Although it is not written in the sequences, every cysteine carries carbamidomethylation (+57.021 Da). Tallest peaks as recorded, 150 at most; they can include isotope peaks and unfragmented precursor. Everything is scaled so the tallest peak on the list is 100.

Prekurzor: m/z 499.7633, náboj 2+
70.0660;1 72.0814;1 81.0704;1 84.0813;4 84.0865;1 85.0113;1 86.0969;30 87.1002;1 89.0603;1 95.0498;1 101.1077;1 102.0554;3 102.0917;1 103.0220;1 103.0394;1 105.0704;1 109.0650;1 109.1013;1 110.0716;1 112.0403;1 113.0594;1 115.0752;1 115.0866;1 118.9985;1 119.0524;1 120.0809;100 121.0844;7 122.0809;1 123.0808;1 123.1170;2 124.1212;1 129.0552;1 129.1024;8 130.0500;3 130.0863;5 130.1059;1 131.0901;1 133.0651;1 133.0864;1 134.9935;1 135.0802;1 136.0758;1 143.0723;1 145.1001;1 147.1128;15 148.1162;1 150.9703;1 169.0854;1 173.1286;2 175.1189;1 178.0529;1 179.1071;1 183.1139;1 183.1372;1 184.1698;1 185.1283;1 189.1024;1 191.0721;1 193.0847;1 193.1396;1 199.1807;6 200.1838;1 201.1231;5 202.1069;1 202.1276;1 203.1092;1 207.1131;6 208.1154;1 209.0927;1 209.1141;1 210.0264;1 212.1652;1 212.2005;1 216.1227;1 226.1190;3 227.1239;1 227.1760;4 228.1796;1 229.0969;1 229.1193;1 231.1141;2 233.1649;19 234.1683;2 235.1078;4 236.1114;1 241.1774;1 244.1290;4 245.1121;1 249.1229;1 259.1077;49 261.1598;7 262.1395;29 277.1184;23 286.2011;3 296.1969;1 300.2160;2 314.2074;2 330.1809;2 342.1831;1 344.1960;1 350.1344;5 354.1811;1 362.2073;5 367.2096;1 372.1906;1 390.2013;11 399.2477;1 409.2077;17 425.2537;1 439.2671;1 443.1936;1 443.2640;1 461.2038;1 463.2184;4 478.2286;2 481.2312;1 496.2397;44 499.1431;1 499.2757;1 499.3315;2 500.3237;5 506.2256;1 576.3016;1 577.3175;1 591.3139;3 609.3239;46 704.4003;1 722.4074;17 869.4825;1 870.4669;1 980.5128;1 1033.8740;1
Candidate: [Acetyl]-SFLISFDK
Reliability: 99%
Next best: none found
Mods: acetylation on the N-terminus; Molecular formula: C48H71N9O14; Calculated mass: 997.5120 Da; From protein: Methionine--tRNA ligase, cytoplasmic (MES1, P00958); Position in protein: 2-9; Organism: Saccharomyces cerevisiae; Precursor neutral mass: 997.512 Da; Stretches of unproven order: none
Fragment assignments: 147.11 -> y1 | 262.14 -> y2 | 409.21 -> y3 | 496.24 -> y4 | 609.32 -> y5 | 722.41 -> y6 | 869.48 -> y7 | 130.05 -> b1 | 277.12 -> b2 | 390.20 -> b3 | 129.10 -> y1-H2O | 130.09 -> y1-NH3 | 244.13 -> y2-H2O | 245.11 -> y2-NH3 | 478.23 -> y4-H2O | 591.31 -> y5-H2O | 704.40 -> y6-H2O | 259.11 -> b2-H2O | 372.19 -> b3-H2O | 102.06 -> a1 | 249.12 -> a2 | 362.21 -> a3 | 173.13 -> internal IS-CO | 183.11 -> internal IS-H2O | 199.18 -> internal LI-CO | 201.12 -> internal IS | 207.11 -> internal SF-CO | 227.18 -> internal LI | 233.16 -> internal FL-CO | 235.11 -> internal SF | 261.16 -> internal FL | 296.20 -> internal LIS-H2O | 314.21 -> internal LIS | 350.13 -> internal SFD | 463.22 -> internal ISFD | 84.08 -> imm. K-NH3 | 86.10 -> imm. L/I | 101.11 -> imm. K | 120.08 -> imm. F | 87.10 -> imm. L/I iso1 | 121.08 -> imm. F iso1 | 130.11 -> y1-H2O iso1 | 131.09 -> y1-NH3 iso1 | 148.12 -> y1 iso1 | 200.18 -> internal LI-CO iso1 | 202.13 -> internal IS iso1 | 208.12 -> internal SF-CO iso1 | 228.18 -> internal LI iso1 | 234.17 -> internal FL-CO iso1 | 236.11 -> internal SF iso1

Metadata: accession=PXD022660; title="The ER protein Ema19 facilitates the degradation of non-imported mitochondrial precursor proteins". Species in the dataset: Chlamydomonas reinhardtii and Saccharomyces cerevisiae. Yeast grown in full glucose medium, glass-bead lysis, GFP-Trap pull-down, on-bead trypsin digest, C18 stage tips; 30 cm C18 column, 90 min gradient, Q Exactive HF, data-dependent top15 HCD. The sample: material: cell lysate; medium: full medium with 2% glucose; extract: GFP-Trap co-immunoprecipitation, on-bead tryptic digest. Digestion: trypsin. Spectra from Q Exactive HF. Fragment m/z values are singly charged equivalents where a charge could be assigned, and as recorded otherwise.